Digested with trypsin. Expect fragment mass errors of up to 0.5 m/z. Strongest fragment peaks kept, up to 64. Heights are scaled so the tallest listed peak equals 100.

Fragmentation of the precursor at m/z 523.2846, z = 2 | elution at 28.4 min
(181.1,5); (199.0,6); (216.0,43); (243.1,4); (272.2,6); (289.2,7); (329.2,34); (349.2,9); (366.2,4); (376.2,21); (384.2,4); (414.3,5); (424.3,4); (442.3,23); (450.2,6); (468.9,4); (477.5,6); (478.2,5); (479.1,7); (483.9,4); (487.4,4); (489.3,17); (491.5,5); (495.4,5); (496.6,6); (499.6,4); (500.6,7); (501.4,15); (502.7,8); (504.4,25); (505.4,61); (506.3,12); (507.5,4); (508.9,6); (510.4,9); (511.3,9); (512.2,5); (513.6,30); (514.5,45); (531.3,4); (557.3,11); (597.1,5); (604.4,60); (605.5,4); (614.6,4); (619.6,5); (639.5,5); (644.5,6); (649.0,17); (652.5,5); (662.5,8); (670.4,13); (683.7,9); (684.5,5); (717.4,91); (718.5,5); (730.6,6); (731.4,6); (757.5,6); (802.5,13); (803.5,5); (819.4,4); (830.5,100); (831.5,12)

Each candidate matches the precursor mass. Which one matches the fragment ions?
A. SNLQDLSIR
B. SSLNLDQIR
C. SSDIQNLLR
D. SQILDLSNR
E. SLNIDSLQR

D. b and y ions that find a matching peak: 2 for A, 2 for B, 1 for C, 12 for D and 2 for E.

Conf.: secure, 99%
Peak assignments:
289.2: y2
376.2: y3
489.3: y4
604.4: y5
717.4: y6
830.5: y7
216.0: b2
329.2: b3
442.3: b4
557.3: b5
670.4: b6
757.5: b7
272.2: y2-17
199.0: b2-17
424.3: b4-18
414.3: a4
514.5: p-18^2
605.5: y5 iso1
718.5: y6 iso1
831.5: y7 iso1